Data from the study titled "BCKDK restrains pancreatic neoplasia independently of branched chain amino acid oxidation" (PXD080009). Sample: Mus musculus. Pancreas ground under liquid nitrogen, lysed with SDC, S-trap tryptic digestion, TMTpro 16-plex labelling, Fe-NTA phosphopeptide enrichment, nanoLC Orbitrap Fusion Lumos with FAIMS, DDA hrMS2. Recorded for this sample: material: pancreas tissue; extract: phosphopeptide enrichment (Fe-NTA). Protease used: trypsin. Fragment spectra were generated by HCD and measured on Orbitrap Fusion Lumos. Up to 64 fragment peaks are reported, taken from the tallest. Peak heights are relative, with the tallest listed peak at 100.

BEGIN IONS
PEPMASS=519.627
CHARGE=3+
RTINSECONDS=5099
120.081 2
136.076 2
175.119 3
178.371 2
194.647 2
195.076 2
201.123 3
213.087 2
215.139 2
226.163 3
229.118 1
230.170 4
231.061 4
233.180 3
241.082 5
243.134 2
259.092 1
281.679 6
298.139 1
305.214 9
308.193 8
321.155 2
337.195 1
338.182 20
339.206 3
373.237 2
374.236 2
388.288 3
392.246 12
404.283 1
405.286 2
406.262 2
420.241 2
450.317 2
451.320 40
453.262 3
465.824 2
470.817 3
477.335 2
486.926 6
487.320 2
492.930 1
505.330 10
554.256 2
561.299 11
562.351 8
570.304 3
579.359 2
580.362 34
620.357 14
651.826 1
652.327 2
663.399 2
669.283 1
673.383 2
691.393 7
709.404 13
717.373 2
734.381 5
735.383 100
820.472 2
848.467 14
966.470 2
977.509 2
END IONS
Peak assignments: y1 (451.320); y1++ (226.163); y2 (580.362); y3 (709.404); b1 (392.246); b2 (505.330); b3 (620.357); b4 (735.383); b5 (848.467); b6 (977.509); y2-H2O (562.351); y2-H2O++ (281.679); y3-H2O (691.393); b2-H2O (487.320); b4-H2O (717.373); a2 (477.335); a5 (820.472); internal ID-CO (201.123); internal LE-CO (215.139); internal ID (229.118); internal DD (231.061); internal EE-H2O (241.082); internal LE (243.134); internal EE (259.092); intact tag (305.214)
Candidate sequences:
1. [TMTpro]-SIDDLEEK[TMTpro] (confident, 99%)
Calculated mass: 1555.8590 Da; Backbone bonds with an ion: 7 of 7; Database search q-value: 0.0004; Order not fixed by the main ion series: none